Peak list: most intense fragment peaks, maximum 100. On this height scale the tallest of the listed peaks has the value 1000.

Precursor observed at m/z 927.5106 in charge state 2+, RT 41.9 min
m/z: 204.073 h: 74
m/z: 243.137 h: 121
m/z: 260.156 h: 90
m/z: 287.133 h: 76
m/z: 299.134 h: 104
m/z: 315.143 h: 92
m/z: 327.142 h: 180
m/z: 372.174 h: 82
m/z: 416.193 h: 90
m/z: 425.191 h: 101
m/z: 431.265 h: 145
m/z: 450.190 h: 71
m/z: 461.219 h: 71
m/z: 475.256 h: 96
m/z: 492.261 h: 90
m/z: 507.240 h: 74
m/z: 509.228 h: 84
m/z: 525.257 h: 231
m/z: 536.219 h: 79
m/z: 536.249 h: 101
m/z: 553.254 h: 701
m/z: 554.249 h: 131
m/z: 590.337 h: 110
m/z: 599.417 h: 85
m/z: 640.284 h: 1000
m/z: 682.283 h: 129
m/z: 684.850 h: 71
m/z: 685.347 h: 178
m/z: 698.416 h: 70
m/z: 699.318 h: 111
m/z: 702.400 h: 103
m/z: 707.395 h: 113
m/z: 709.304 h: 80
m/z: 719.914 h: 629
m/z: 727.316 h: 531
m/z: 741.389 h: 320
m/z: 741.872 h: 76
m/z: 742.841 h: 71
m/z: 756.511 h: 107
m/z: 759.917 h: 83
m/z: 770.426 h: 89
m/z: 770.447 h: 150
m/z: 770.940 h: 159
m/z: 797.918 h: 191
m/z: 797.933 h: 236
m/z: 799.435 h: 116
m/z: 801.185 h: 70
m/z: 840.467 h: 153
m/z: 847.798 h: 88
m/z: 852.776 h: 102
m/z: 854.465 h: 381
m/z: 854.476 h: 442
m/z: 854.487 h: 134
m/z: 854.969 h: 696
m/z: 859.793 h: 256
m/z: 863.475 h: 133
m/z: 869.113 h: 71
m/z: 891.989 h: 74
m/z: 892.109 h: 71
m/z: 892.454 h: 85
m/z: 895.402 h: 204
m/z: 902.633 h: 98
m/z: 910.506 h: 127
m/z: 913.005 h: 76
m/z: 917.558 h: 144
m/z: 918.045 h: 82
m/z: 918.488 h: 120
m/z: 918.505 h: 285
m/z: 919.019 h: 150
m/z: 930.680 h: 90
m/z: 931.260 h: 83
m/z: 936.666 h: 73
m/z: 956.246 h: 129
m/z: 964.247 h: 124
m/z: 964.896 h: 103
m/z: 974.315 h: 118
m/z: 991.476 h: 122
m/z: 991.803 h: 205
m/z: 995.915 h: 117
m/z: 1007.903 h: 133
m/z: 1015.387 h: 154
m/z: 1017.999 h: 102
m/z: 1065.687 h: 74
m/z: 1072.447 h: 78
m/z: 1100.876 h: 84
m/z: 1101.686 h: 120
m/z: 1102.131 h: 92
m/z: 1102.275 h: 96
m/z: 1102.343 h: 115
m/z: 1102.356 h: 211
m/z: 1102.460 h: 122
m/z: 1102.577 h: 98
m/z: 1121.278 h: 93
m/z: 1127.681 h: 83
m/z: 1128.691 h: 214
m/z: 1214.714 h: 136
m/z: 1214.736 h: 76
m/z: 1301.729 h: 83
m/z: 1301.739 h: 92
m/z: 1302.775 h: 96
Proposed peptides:
#1 AGWTHSSPAGFRLLLLQ	99%
Modified residues: none; Calculated mass: 1852.9948 Da; Error: +6.4 ppm; Matched intensity: 43%; Bond coverage: 13 of 16; Protein match: Acyl-coenzyme A diphosphatase NUDT19 (Nudt19, P11930); Protein positions: 17-33; Organism: Mus musculus; Neutral mass: 1853.007 Da; Residues the ladder does not order: P8-A9, G10-R12
Marked peaks: y2-NH3 = 243.14, y2 = 260.16, b3 = 315.14, b4 = 416.19, internal WTH = 425.19, a5 = 525.26, b5 = 553.25, y5 = 599.42, b6 = 640.28, b13++ = 684.85, a7 = 699.32, b7-H2O = 709.30, y13++ = 719.91, b7 = 727.32, b14++ = 741.39, y14++ = 770.43, b15++ = 797.93, b16++ = 854.47, y15-NH3++ = 854.97, y15++ = 863.48, y16++ = 891.99, b9 = 895.40, prec-H2O++ = 918.51, y10 = 1127.68, y11 = 1214.74, y12 = 1301.74

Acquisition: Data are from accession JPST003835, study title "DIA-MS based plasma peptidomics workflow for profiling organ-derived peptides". Origin (species): Mus musculus. Experimental condition: material: kidney; extract: endogenous peptide extract. No digest: the peptides were measured without adding a protease. Which instrument? timsTOF HT.